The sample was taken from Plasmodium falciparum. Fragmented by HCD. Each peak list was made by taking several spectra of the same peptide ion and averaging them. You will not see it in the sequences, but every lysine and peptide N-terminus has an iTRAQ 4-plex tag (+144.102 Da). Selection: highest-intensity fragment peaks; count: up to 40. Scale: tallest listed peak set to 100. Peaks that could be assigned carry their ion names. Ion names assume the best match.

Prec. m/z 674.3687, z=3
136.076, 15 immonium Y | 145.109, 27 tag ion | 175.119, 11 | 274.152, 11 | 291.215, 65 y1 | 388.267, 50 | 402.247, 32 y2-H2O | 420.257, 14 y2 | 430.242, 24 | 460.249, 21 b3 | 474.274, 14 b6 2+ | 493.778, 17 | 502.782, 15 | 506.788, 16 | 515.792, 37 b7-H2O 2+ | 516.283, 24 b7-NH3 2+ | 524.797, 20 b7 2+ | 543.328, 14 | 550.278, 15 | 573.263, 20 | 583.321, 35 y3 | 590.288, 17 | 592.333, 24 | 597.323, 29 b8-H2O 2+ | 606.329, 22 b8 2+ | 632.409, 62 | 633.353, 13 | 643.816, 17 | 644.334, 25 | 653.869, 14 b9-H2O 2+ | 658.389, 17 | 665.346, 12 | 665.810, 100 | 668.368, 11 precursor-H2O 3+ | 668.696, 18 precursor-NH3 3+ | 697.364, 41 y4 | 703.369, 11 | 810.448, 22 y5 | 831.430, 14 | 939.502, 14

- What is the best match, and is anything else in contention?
  VTDKNTTYINYEK
Assignment confidence: high, 99%

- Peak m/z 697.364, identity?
  m/z 697.364 = y4; the last 4 residues (NYEK), charge 1+.

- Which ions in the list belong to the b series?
  b3, b6, b7 and b8.